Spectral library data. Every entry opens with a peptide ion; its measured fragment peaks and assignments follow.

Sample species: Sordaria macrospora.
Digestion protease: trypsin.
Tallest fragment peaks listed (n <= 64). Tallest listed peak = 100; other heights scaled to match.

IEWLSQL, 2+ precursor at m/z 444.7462
69.071 2
82.035 1
84.045 27 imm(E-H2O)
86.053 1
86.097 100 imm(L/I)
101.071 22 imm(Q)
102.055 2 imm(E)
105.066 2
120.081 2
126.485 2
129.066 4
132.102 39 y1
153.067 1
159.092 49 imm(W)
170.061 1
170.094 1
181.061 4
183.112 2 internal-LS-H2O
197.129 15
198.087 5 internal-SQ-H2O
201.124 2 internal-LS
215.140 14 a2
216.098 14 internal-SQ
225.124 1 b2-H2O
242.150 10 y2-H2O
243.135 52 b2
255.150 2
257.655 14
260.161 2 y2
263.239 1
272.177 14 internal-WL-CO
283.130 5
298.120 4 internal-EW-H2O
300.172 10 internal-WL
301.841 4
306.163 4
311.170 1
312.155 12
314.677 1
316.130 8 internal-EW
329.185 1 y3-H2O
330.167 13 y3-NH3
347.193 1 y3
352.163 1
359.028 10
369.192 7 internal-WLS-H2O
384.190 3
387.203 4 internal-WLS
411.204 4 b3-H2O
425.238 6
429.214 32 b3
480.225 2
498.235 6
514.301 3 a4
542.298 9 b4
611.321 3 b5-H2O
629.333 2 b5
740.361 2 b6-NH3
Confidence: 98%

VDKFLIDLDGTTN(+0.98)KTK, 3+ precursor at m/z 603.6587
129.102 92 y1-H2O
130.086 11 y1-NH3
136.075 29
147.113 16 y1
159.076 7 internal-GT
169.097 11
175.118 8
187.107 14 a2
199.180 14
201.123 33 internal-ID-CO
215.103 11 b2
226.117 26
229.117 25 internal-ID
230.149 6 y2-H2O
233.164 18 internal-FL-CO
237.123 7 b4-NH3++
244.128 24 internal-DK
248.160 12 y2
261.159 22 internal-FL
277.154 8
304.160 4
325.185 7 b3-H2O
343.196 11 b3
376.251 22 y3
391.195 6 internal-DKF
472.253 10 b4-H2O
490.264 26 b4
491.277 24 y4
497.310 15
504.278 11 internal-DKFL
545.326 5
558.332 10
574.319 7 y5-H2O
592.328 42 y5
617.367 18
687.359 14
693.377 21 y6
704.323 7
714.381 6
716.435 16 b6
718.376 9
719.354 5
732.390 41 y7-H2O
734.387 12
750.396 100 y7
795.433 4
798.429 8
817.413 9
831.464 50 b7
845.468 4
846.481 5
847.413 26 y8-H2O
865.424 91 y8
930.500 16
943.437 11
960.492 11 y9-H2O
961.507 17
978.510 25 y9
1075.519 16 y10-H2O
1093.533 34 y10
1206.610 15 y11
1319.694 6 y12
1465.787 14
1710.881 8
Confidence: 98%

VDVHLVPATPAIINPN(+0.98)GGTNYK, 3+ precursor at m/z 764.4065
169.097 15 internal-PA
199.181 1 internal-II-CO
227.175 1 internal-II
228.133 3 internal-IN
252.135 2 internal-PAT-H2O
254.187 3
270.145 3 internal-PAT
282.181 8 internal-PAI
310.175 2 y2
350.219 3 internal-VHL
367.271 2
395.262 1 internal-PAII
423.235 1 a4
424.219 1 y3
426.699 1
438.234 2 internal-PATPA
449.287 3 internal-VHLV
451.230 5 b4
465.243 1 internal-DVHL
466.191 1
509.309 3 internal-PAIIN
525.191 1
536.319 4 a5
542.220 2 internal-PN(+0.98)GGTN
551.315 2 internal-PATPAI
564.314 25 b5
582.286 3 y5
635.385 4 a6
639.309 20 y6
663.383 64 b6
677.289 2
705.284 1
708.336 1
723.295 3
736.325 1 y7-H2O
737.312 2 y7-NH3
754.336 31 y7
831.473 5 b8
832.465 2
833.368 10 y8-H2O
851.392 100 y8
886.501 1
888.491 4
914.512 18 b9-H2O
929.410 1
932.520 25 b9
947.417 3 y9-H2O
948.404 5 y9-NH3
965.431 16 y9
976.391 7
985.546 4
1011.565 5 b10-H2O
1029.562 2 b10
1078.509 12 y10
1082.600 2 b11-H2O
1090.479 1
1100.607 42 b11
1102.597 1
1192.594 2
1213.689 13 b12
1327.777 2
1359.677 1 y13
1360.656 1
1441.821 1
Confidence: 99%